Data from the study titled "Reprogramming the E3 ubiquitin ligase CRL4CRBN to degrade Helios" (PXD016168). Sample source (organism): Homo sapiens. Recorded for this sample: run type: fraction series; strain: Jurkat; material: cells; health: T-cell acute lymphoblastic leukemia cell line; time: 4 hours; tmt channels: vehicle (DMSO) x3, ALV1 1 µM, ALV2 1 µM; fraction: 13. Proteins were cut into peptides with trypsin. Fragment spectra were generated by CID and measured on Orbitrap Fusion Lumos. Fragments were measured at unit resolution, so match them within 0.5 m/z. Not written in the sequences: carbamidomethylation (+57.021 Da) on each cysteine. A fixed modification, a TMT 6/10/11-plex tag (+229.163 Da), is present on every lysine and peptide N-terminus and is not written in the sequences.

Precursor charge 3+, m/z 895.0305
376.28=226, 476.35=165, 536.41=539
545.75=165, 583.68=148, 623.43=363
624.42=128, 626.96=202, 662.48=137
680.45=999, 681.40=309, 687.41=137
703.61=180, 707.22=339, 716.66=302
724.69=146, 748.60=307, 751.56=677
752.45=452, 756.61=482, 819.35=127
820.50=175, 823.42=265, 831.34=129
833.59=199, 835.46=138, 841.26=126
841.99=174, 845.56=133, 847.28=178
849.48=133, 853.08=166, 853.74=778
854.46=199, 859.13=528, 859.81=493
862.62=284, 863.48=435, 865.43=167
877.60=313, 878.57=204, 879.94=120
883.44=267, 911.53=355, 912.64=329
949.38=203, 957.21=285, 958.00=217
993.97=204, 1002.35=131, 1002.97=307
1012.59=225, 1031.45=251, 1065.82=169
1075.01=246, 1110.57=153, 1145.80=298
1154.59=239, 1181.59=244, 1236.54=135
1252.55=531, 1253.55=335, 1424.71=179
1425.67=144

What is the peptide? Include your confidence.
#1 M(+15.99)DPNCSCAAGDSCTCAGSCK: 0.99

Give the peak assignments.
376.28 y1 or y5^2, 536.41 y2, 623.43 y3, 624.42 y3 iso1, 662.48 y4-H2O, 680.45 y4, 681.40 y4 iso1, 716.66 y11^2, 751.56 y5, 756.61 b12^2, 835.46 a5, 863.48 b5, 911.53 y6, 1002.35 b16^2, 1012.59 y7, 1110.57 b7, 1181.59 b8, 1252.55 b9, 1253.55 b9 iso1, 1424.71 b11, 1425.67 b11 iso1

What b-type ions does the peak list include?
b5, b7, b8, b9, b11, b12 and b16.

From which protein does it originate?
Metallothionein-2 (MT2A, P02795), residues 1 to 20.